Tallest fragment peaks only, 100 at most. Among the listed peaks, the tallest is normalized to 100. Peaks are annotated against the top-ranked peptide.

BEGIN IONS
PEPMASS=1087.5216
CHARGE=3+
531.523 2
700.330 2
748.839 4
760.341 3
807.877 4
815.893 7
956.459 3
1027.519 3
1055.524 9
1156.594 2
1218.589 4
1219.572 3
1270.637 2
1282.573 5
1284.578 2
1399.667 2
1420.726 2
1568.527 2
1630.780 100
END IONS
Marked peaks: no ion series assigned
Putative peptide: unidentified

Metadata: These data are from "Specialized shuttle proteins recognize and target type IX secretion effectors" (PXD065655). Sample species: Flavobacterium johnsoniae. Sample details: strain: CJ1827 (streptomycin-resistant derivative of ATCC 17061); material: cell lysate; medium: Casitone Yeast Extract (CYE); extract: anti-GFP co-immunoprecipitation after DSSO cross-linking. Digest: trypsin. For these measurements the instrument was Q Exactive Plus. The peak lists were processed by MaxQuant, which moves fragments of known charge to their 1+ m/z.